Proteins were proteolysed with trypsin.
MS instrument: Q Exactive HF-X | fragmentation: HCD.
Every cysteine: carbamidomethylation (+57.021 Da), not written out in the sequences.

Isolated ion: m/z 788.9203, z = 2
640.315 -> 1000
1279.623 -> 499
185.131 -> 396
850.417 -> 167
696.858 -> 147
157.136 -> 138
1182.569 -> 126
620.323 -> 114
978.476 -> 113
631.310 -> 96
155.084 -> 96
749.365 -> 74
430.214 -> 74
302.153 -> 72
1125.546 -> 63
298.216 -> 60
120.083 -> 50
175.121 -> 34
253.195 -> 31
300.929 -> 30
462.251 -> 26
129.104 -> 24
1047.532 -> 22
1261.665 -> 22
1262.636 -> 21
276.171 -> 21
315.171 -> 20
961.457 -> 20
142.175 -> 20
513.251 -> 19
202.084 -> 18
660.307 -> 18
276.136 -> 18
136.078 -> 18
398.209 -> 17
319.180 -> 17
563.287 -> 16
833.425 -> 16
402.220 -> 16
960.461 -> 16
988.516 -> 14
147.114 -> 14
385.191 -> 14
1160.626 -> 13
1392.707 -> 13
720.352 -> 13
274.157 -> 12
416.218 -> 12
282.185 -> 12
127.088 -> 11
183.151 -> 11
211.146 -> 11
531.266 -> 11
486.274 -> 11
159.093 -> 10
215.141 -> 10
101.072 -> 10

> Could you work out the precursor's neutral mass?
The value is 1575.826 Da, the product of (m/z − 1.00728) and 2.

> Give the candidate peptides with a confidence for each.
- ALLPGFQTEGTWTR (confidence 99%)

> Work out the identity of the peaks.
101.072 [immonium Q], 120.083 [immonium F], 127.088 [int(PG-CO)], 155.084 [int(PG)], 157.136 [a2], 159.093 [immonium W], 175.121 [y1], 183.151 [int(LP-CO)], 185.131 [b2], 211.146 [int(LP)], 276.136 [int(FQ)], 276.171 [y2], 298.216 [b3], 302.153 [int(PGF)], 430.214 [int(PGFQ)], 462.251 [y3], 531.266 [int(PGFQT)], 620.323 [y5], 631.310 [y11-H2O 2+], 640.315 [y11 2+], 660.307 [int(PGFQTE)], 696.858 [y12 2+], 749.365 [y6], 850.417 [y7], 960.461 [y8-H2O], 961.457 [y8-NH3], 978.476 [y8], 1125.546 [y9], 1182.569 [y10], 1279.623 [y11], 1392.707 [y12]

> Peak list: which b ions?
b2 and b3.

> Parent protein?
Phage major tail protein, TP901-1 family (MX635_10555, A0AAW8RF73, Carnobacterium divergens), residues 26 to 39; the same sequence is also encoded elsewhere (other genes: 2).